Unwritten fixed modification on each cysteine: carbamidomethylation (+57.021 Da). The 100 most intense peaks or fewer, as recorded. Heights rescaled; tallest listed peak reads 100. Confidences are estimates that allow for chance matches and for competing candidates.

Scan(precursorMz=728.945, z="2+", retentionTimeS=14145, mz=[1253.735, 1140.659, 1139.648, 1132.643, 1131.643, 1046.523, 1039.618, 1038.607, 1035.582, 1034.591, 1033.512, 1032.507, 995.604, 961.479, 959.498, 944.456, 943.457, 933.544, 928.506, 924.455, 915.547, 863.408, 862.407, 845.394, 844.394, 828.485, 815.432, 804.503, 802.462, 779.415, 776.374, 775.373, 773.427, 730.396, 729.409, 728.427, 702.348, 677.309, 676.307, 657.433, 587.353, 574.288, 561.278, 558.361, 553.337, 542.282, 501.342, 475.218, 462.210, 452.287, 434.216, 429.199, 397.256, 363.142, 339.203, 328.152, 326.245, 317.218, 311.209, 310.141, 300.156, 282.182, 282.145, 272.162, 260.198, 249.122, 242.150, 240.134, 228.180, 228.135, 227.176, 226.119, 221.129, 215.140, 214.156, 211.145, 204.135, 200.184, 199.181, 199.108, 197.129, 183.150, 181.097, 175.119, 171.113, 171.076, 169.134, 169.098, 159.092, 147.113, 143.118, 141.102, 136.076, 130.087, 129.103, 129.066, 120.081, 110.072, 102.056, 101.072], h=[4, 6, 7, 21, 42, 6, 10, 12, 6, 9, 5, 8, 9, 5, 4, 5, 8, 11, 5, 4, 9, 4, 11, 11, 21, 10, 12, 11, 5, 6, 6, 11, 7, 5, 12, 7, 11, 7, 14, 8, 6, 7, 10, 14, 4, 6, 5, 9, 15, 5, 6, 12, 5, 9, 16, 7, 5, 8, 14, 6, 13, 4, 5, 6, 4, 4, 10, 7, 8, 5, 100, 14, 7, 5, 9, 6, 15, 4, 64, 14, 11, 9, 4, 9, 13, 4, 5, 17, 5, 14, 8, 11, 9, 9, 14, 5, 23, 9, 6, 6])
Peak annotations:
y1 +K 147.11
y2 +G 204.14
y3 +I 317.22
y5 +AI 501.34
y6 +G 558.36
y7 +V 657.43
y8 +F 804.50
y9 +Q[+0.9840] 933.54
y10 +T 1034.59
y11 +P 1131.64
b2 +LL 227.18
b3 +V 326.25
b12 1253.74
y1-H2O 129.10
y1-NH3 130.09
a2 199.18
int VGA 228.14
int GAI 242.15
int PTQ[+0.9840]-H2O 310.14
int PTQ[+0.9840] 328.15
int PTQ[+0.9840]F 475.22
int PTQ[+0.9840]FV 574.29
immonium F 120.08
a2 13C 200.18
b2 13C 228.18
y11 13C 1132.64
Best hit: LLVPTQ[+0.9840]FVGAIIGK - 50%; or ILVPTQ[+0.9840]FVGAIIGK - 50%
Precursor neutral mass: 1455.875 Da

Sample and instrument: The biological source of the sample is Homo sapiens. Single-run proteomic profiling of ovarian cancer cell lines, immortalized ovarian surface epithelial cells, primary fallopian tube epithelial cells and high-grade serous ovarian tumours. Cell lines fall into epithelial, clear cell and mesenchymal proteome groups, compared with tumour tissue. Recorded for this sample: material: cell line; strain: HEYA8. Digestion enzyme: trypsin. Precursor fragmentation: HCD.